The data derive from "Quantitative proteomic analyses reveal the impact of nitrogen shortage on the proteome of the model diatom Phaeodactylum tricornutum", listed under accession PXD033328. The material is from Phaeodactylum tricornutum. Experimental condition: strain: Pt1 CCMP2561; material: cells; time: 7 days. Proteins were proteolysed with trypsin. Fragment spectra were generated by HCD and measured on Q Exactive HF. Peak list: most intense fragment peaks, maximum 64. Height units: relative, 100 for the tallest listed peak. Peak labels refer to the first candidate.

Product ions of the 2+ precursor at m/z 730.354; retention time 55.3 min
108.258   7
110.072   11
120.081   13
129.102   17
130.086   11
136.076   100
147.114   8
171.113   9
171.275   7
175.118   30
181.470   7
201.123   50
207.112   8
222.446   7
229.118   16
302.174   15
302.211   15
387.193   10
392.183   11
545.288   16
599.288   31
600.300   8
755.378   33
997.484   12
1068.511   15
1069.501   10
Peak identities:
mz,ion
120.081,immonium F
136.076,immonium Y
175.118,y1
201.123,a2
229.118,b2
392.183,b3
599.288,y5
755.378,y7
997.484,y9
1068.511,y10
Best hit: DLYANQGVGGFYR (confidence 99%)
Elemental formula: C66H94N18O20 | Matched intensity: 65% | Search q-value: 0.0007 | Observed mass: 1458.693 Da | Stretches of unproven order: D1-L2, N5-Q6, G7-V8, G9-Y12